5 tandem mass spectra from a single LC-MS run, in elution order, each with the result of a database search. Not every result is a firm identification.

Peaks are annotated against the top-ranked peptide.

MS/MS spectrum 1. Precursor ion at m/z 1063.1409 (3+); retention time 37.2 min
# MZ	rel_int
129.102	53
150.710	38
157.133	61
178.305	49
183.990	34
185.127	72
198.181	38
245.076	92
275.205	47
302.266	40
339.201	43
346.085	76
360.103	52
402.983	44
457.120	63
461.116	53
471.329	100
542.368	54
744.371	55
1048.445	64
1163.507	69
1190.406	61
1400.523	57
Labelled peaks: b2 at 245.076 | y19++ at 1163.507
Candidate sequences: {"DELDQFLDKMDDPDYWRTVQDPMTGR via the M+1 peak": "long shot, 35%", "other": "likely, 65%"}

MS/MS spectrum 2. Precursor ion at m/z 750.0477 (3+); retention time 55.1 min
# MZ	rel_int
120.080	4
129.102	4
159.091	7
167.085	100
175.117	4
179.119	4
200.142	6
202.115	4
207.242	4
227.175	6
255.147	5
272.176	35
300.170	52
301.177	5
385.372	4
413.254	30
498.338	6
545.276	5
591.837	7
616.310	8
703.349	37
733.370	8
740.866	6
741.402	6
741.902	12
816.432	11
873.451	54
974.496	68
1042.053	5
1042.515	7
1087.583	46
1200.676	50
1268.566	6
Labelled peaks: nothing assigned
Candidate sequences: unknown

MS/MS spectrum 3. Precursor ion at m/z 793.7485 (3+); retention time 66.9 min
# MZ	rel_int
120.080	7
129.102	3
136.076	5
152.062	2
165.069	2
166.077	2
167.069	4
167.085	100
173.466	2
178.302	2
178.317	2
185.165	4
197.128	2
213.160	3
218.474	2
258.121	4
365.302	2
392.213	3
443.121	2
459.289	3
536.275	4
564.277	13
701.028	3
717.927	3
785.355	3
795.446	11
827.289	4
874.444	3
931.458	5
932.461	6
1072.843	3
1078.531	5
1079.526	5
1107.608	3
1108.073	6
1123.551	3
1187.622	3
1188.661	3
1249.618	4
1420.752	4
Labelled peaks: immonium F at 120.080 | y1-H2O at 129.102 | immonium Y at 136.076 | a2 at 185.165 | b2 at 213.160 | y4 at 392.213 | b4 at 459.289 | y8 at 874.444 | y9 at 931.458 | y9 isotope at 932.461 | y10 at 1078.531 | y10 isotope at 1079.526 | b12 at 1187.622
Candidate sequences: {"IVFVSSQAGQLGLFGFTAYSASK via the M+1 peak": "very likely, 85%", "other": "long shot, 15%"}
Protein match: 3-ketodihydrosphingosine reductase (KDSR, Q06136)

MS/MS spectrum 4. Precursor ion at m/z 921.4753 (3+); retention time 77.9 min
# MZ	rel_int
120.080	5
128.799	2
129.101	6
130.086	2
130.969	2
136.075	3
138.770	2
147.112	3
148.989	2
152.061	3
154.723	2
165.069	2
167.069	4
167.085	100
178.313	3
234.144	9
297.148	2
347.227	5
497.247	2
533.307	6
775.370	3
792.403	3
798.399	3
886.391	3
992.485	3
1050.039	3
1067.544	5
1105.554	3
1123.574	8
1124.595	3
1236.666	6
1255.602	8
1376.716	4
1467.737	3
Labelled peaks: immonium F at 120.080 | y1-H2O at 129.101 | y1-NH3 at 130.086 | immonium Y at 136.075 | y1 at 147.112 | y2 at 234.144 | y3 at 347.227 | y4 at 533.307 | y6 at 792.403 | b9-H2O at 992.485 | b19++ at 1050.039 | b10-H2O at 1105.554 | b10 at 1123.574 | b11 at 1236.666 | y10 at 1255.602 | b13-H2O at 1376.716
Candidate sequences: {"KYSVW(diox)IGGSILASLSTFQQMWISK": "long shot, 35%", "other": "likely, 65%"}

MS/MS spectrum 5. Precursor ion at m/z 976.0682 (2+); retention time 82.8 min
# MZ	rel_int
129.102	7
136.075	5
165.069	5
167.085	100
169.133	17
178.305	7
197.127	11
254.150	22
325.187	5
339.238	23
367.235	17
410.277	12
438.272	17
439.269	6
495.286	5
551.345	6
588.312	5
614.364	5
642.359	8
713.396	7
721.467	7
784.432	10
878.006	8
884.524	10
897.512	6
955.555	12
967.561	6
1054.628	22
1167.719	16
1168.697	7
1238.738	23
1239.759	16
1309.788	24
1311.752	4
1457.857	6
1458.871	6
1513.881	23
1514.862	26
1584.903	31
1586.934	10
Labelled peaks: y1-H2O at 129.102 | immonium Y at 136.075 | a2 at 169.133 | b2 at 197.127 | b3 at 254.150 | a4 at 339.238 | b4 at 367.235 | a5 at 410.277 | b5 at 438.272 | b6 at 495.286 | y4 at 551.345 | a7 at 614.364 | b7 at 642.359 | b8 at 713.396 | y6 at 721.467 | b9 at 784.432 | y17++ at 878.006 | y7 at 884.524 | b10 at 897.512 | y8 at 955.555 | precursor-NH3++ at 967.561 | y9 at 1054.628 | y10 at 1167.719 | y11 at 1238.738 | y12 at 1309.788 | y14 at 1513.881 | y15 at 1584.903
Candidate sequences: {"PVGIAGFAAIVAYGLYKLK": "near certain, 99%"}
Precursor error: -6.4 ppm | Protein match: HIG1 domain family member 1A, mitochondrial (HIGD1A, Q9Y241)

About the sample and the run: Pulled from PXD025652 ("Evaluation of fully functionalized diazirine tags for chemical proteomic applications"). Biological source: Homo sapiens. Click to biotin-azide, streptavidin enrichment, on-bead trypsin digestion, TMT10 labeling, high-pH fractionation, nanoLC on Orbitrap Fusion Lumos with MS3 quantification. Proteins were cut into peptides with trypsin. The measurements used Orbitrap Fusion Lumos as the mass spectrometer and HCD for fragmentation.